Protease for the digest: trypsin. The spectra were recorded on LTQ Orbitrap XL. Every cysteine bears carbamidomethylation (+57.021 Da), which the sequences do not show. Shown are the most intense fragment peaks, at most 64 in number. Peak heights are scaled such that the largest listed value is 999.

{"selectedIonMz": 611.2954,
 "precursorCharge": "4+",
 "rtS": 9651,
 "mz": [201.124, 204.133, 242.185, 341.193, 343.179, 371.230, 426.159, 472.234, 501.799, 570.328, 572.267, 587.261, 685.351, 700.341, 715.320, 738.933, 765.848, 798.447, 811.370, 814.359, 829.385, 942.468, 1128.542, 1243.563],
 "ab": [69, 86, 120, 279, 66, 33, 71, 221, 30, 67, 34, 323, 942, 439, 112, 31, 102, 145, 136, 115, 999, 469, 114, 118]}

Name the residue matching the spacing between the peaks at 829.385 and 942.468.
Observed difference: 113.083. Matching residue: leucine or isoleucine (L/I). Residue mass: 113.084.

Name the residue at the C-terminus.
Lysine (K).

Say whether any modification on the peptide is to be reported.
No, none to report.

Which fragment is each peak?
mz,ion
204.133,y2 +GK
341.193,y3 +H
472.234,y4 +M
587.261,y5 +D
700.341,y6 +L
829.385,y7 +E
942.468,y8 +I
1128.542,y9 +W
1243.563,y10 +D
715.320,y12^2 +GE
765.848,y13^2 +T
242.185,b2 +LK
371.230,b3 +E
570.328,b6 +AGA
685.351,b7 +D
343.179,b7^2
798.447,b8 +I
811.370,y7-H2O
814.359,y14-NH3^2

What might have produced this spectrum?
  LKEAGADINTGEDWIELDMHGK (99%)

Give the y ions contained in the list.
y2, y3, y4, y5, y6, y7, y8, y9, y10, y12 and y13.

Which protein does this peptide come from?
UDP-N-acetylglucosamine 1-carboxyvinyltransferase (murA, Q88P88), residues 269 to 290.